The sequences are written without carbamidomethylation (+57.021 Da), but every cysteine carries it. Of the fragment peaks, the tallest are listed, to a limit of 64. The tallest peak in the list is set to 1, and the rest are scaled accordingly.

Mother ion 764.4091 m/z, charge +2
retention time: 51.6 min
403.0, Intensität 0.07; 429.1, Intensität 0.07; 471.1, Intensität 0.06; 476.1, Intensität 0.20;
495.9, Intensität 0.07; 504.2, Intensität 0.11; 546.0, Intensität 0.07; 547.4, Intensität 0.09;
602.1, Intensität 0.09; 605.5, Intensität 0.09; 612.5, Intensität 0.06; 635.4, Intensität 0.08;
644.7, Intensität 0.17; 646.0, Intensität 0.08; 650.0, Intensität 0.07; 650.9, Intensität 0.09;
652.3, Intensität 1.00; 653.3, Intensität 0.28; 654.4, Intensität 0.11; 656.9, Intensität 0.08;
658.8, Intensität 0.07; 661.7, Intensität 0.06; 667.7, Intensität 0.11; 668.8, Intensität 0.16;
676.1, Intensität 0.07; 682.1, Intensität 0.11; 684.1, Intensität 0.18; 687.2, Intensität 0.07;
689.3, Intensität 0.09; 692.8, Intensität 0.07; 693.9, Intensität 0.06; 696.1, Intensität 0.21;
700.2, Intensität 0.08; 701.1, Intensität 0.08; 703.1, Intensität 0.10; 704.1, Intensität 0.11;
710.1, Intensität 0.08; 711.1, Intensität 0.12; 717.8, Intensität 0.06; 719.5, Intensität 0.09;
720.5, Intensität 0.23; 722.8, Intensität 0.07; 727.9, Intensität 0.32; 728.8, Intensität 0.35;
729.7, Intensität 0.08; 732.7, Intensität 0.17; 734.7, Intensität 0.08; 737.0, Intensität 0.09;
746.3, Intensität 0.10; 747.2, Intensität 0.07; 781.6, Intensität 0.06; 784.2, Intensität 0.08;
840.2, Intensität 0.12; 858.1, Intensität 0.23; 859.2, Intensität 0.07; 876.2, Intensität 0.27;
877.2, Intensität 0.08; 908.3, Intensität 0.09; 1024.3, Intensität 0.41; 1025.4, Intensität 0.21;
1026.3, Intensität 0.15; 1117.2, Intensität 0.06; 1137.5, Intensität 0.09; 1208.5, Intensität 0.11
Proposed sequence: TAM(+15.99)AIN(+0.98)GSIPGPILR
Estimated probability: 55%
Runners-up: anything else (45%)
Neutral mass: 1526.804 Da
Explained peaks: a5 = 476.1, b5 = 504.2, b6-NH3 = 602.1, y6 = 652.3, y6 13C = 653.3, b7 = 676.1, b9-H2O = 858.1, b9 = 876.2, b9 13C = 877.2, y10 = 1024.3, y10 13C = 1025.4, y11 = 1137.5, y12 = 1208.5

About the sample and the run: The sample under study is from Pseudomonas putida KT2440. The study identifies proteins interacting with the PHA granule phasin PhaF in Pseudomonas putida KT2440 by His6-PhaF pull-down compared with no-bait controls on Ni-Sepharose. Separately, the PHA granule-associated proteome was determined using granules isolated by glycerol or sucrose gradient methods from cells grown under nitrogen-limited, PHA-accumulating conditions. Recorded for this sample: strain: KT2440; material: PHA granules; medium: M63 nitrogen-limited minimal medium with 15 mM sodium octanoate; time: 24 hours; extract: glycerol gradient granule isolation. Protease used: trypsin. Spectra from LTQ Orbitrap Velos, fragmentation method CID. MS2 resolution: low (0.5 m/z tolerance).